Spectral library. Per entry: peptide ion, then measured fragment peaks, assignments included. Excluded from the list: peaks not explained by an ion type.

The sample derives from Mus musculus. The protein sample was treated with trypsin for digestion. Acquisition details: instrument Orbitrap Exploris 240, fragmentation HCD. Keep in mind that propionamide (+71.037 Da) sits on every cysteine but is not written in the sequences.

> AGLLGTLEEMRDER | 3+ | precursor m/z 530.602
171.113 <0.04> (int GL)
175.119 <0.20> (y1)
187.144 <0.04> (int TL-CO)
197.128 <0.08> (int TL-H2O)
215.139 <0.03> (int TL)
242.150 <0.33> (b3)
304.161 <0.77> (y2)
353.668 <0.05> (y5^2+)
418.190 <0.04> (y6^2+)
482.709 <0.03> (y7^2+)
589.776 <0.10> (y9^2+)
609.282 <0.08> (y10-H2O^2+)
618.287 <1.00> (y10^2+)
665.824 <0.05> (y11-H2O^2+)
674.829 <0.61> (y11^2+)
689.305 <0.03> (y5-NH3)
731.371 <0.07> (y12^2+)
759.882 <0.11> (y13^2+)
818.341 <0.05> (y6-NH3)
947.385 <0.07> (y7-NH3)
1060.468 <0.02> (y8-NH3)
Conf.: almost certain